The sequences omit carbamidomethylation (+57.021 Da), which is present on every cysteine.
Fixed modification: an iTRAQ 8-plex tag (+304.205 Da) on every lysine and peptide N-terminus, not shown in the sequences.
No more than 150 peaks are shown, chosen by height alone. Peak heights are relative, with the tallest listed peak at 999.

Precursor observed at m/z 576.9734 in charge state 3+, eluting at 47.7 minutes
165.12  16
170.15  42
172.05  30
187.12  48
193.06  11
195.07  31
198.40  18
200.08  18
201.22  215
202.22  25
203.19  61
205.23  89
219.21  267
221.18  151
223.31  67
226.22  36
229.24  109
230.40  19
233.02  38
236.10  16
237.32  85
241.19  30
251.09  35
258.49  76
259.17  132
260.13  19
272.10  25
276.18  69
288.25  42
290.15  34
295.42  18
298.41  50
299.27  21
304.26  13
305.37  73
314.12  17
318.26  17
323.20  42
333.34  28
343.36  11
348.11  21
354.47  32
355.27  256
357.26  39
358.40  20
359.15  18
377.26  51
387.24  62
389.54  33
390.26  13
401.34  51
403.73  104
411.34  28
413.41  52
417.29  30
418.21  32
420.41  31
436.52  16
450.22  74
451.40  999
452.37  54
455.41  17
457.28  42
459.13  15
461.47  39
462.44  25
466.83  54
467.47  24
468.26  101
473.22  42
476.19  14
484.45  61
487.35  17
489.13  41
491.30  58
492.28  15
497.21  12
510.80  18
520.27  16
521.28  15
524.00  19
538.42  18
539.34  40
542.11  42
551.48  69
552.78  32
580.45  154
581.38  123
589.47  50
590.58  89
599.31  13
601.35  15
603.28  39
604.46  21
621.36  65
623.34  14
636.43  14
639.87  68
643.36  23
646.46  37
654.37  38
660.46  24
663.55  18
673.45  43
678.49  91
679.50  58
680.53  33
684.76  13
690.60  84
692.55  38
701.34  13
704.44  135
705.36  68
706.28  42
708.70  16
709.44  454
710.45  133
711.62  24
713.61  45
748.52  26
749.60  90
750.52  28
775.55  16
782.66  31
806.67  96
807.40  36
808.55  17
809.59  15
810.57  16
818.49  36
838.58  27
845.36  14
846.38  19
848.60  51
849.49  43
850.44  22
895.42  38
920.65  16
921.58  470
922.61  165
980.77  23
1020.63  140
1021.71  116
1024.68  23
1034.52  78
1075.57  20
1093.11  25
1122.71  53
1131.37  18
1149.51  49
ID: DTDLGDVEEK (confident, 99%)
Mods: only the fixed ones
Chemical formula: C59[13C]14H121N17[15N]2O28
Calculated mass: 1727.9039 Da
Precursor error: -3.2 ppm
Explained intensity: 35%
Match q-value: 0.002
Order taken from the database: T2-L4
Identified fragments: 451.40 is y1 | 580.45 is y2 | 709.44 is y3 | 355.27 is y3²⁺ | 420.41 is b1 | 749.60 is b4 | 403.73 is b5²⁺ | 921.58 is b6 | 1020.63 is b7 | 710.45 is y3 M+1 | 750.52 is b4 M+1 | 922.61 is b6 M+1 | 1021.71 is b7 M+1

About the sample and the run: Origin (species): Rattus rattus. The sample: material: INS-1E insulinoma cells; strain: INS-1E. The sample was digested using trypsin. Acquisition details: instrument LTQ Orbitrap Velos, fragmentation CID. Fragments were measured at unit resolution, so match them within 0.5 m/z.